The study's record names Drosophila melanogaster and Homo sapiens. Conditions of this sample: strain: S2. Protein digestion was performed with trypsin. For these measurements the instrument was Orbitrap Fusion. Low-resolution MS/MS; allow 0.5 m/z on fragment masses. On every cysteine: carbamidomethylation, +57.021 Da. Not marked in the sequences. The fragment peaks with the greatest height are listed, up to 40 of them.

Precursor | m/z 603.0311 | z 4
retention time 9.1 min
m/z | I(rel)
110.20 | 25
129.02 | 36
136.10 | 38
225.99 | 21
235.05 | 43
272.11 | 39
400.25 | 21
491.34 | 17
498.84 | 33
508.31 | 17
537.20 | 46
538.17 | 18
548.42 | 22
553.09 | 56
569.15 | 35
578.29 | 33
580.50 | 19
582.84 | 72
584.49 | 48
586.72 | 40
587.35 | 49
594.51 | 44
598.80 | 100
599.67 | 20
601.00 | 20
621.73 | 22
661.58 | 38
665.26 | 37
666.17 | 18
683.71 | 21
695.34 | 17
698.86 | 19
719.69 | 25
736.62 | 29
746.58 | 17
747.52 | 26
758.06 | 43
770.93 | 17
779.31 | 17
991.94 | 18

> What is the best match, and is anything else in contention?
HPQGQNQPHM[Oxidation]APNYQQHQPR, probability 99%

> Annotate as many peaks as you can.
598.80  parent-H2O++++
584.49  y9++
537.20  y4
758.06  y19+++
235.05  b2
586.72  b10++
272.11  y2
136.10  imm(Y)
665.26  y5
621.73  b11++
400.25  y3
538.17  y4 isotope
666.17  y5 isotope
508.31  y12+++

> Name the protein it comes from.
La-related protein Larp4B (Larp4B, Q9I7T7, Drosophila melanogaster), residues 1182 to 1201.

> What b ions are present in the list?
b2, b10 and b11.